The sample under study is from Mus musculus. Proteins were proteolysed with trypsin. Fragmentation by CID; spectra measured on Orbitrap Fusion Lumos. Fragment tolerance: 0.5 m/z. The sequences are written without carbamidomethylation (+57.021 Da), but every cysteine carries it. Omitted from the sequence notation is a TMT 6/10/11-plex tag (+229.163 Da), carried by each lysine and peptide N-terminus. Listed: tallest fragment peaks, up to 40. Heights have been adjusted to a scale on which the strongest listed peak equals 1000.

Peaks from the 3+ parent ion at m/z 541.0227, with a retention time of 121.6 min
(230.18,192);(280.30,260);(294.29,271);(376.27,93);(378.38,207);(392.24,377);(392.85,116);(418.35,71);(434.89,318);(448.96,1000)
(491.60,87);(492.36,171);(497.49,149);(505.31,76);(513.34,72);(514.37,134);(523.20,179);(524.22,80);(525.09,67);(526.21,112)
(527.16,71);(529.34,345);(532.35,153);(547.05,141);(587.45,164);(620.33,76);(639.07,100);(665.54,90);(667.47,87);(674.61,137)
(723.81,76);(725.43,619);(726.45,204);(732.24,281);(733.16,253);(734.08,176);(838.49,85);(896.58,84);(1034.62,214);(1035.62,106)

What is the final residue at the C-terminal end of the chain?
Arginine, i.e. R.

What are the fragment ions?
y_5 529.34
y_7 +PV 725.43
y_8 +L 838.49
y_10 +PV 1034.62
b_1 +K 587.45
b_1^2 294.29
b_3^2 +PV 392.24
b_4 +L 896.58
b_4^2 448.96
b_5^2 +P 497.49
b_6^2 +V 547.05
b_8^2 +PS 639.07
b_9^2 +A 674.61
b_10^2 +V 723.81
b_2-NH3 667.47
b_9-H2O^2 665.54
y_7+i 726.45
y_10+i 1035.62

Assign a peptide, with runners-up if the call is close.
1. KPVLPVPSAVR (confidence 0.99)

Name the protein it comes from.
Solute carrier family 4 (anion exchanger), member 1, adaptor protein (Slc4a1ap, E9PX68), residues 22 to 32.

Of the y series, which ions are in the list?
y5, y7, y8 and y10.

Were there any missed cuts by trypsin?
Zero.

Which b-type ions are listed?
b1, b3, b4, b5, b6, b8, b9 and b10.